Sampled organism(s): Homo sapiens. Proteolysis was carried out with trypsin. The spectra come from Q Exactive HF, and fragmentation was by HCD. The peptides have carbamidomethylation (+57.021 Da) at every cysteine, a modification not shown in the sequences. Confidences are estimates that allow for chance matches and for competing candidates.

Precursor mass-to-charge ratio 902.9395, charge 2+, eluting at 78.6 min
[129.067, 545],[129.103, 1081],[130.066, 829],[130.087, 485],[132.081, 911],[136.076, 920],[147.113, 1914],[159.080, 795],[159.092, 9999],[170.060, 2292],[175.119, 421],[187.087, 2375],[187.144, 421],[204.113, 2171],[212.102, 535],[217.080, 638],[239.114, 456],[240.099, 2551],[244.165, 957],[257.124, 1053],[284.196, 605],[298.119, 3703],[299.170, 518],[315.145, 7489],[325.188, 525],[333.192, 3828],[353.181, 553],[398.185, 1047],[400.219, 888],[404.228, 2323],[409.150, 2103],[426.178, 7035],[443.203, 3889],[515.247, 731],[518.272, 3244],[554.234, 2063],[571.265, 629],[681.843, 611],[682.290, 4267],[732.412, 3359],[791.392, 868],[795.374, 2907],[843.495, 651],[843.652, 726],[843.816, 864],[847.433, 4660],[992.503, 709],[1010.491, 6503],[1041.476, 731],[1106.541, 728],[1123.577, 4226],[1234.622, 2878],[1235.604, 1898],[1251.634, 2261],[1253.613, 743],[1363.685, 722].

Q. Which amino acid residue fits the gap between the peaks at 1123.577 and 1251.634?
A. The gap comes to 128.057. The residue that fits is glutamine (Q), residue mass 128.059.

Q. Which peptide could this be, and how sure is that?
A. [Gln->pyro-Glu]-QQWQQLYDTLNAWK, 0.99

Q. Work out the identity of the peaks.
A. y1-H2O at 129.103, y1-NH3 at 130.087, immonium Y at 136.076, y1 at 147.113, immonium W at 159.092, a2 at 212.102, internal DT at 217.080, b2 at 240.099, internal QQ at 257.124, internal LNA at 299.170, internal QW at 315.145, y2 at 333.192, a3 at 398.185, internal TLNA at 400.219, y3 at 404.228, b3-NH3 at 409.150, b3 at 426.178, internal QWQ at 443.203, y4 at 518.272, b4 at 554.234, internal QWQQ at 571.265, y11-NH3^2+ at 681.843, b5 at 682.290, y6 at 732.412, b6 at 795.374, y7 at 847.433, y8 at 1010.491, y9-NH3 at 1106.541, y9 at 1123.577, y10-NH3 at 1234.622, y10 at 1251.634

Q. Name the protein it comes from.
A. Eukaryotic translation initiation factor 3 subunit M (EIF3M, Q7L2H7), residues 345 to 358.

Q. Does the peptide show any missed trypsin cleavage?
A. It has none.

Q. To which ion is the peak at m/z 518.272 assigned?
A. Ion y4 is the peak at m/z 518.272: the last 4 residues (NAWK), charge 1+.